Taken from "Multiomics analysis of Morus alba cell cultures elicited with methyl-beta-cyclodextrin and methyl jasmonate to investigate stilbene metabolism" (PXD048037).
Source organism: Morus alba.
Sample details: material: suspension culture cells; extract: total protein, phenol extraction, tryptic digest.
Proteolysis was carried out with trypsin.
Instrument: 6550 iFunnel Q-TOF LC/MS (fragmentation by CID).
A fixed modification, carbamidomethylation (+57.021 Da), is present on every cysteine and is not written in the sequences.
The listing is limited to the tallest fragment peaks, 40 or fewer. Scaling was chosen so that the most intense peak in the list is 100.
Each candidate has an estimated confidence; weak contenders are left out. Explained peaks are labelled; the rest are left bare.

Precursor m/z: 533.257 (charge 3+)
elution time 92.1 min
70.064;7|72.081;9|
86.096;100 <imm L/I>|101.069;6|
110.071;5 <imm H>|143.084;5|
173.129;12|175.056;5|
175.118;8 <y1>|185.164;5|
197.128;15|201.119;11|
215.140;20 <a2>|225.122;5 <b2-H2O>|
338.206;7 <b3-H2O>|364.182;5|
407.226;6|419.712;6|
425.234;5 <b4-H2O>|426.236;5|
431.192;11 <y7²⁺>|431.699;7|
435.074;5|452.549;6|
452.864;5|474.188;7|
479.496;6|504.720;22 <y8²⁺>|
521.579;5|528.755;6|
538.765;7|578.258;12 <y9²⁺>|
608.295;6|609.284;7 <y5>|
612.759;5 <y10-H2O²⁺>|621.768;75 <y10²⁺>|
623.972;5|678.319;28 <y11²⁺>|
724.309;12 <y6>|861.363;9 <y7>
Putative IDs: {"ELLSFFHDMATMR": "high, 99%"}
Modified residues: none; Matched intensity: 68%; Protein: Pyruvate dehydrogenase E1 component subunit alpha-1 (L484_000057, W9SMJ1); Order not shown by the fragments: E1-L2, M9-M12